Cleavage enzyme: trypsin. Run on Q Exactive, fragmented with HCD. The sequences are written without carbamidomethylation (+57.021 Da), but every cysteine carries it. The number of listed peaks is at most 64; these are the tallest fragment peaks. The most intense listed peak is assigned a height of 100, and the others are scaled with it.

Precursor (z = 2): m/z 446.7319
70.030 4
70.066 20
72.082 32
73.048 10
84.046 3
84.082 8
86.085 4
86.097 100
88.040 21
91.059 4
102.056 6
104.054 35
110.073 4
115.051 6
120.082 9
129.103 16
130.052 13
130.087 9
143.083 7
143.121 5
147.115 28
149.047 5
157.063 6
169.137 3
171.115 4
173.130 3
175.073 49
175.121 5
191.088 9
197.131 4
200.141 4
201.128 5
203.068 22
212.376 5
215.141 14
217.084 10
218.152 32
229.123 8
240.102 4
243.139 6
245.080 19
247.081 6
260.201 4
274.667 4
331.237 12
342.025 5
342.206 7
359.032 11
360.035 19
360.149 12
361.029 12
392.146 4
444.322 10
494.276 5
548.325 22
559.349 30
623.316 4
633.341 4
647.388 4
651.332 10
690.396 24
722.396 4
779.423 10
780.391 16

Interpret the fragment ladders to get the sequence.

With m/z 446.7319 and charge 2+, the precursor has a neutral mass of 891.449 Da.

y ladder as read from the C-terminus, with water plus a proton (19.018) as the base:
y1 147.115: +128.097 = K
y2 218.152: +71.037 = A
y3 331.237: +113.085 = L/I
y4 444.322: +113.085 = L/I
y5 559.349: +115.027 = D
y6 690.396: +131.047 = M
Step from the last y ion to MH+: 202.06 = perhaps A + M, or D + S (order unknown)

Result: <gap 202.06>MDLLAK, incomplete where a mass is shown. Mass does not tell L from I, so L stands for either.

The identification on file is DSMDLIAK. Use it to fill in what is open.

Gap 202.06 -> DS (202.059)
Peptide mass: 891.437 Da (calculated).

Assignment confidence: high
Explained peaks:
ion	m/z
immonium K-NH3	84.082
immonium L/I	86.097
a1	88.040
immonium M	104.054
y1-H2O	129.103
y1-NH3	130.087
y1	147.115
a2	175.073
y2-H2O	200.141
y2-NH3	201.128
b2	203.068
y2	218.152
y3	331.237
DLI internal	342.206
y4	444.322
y5	559.349
y6	690.396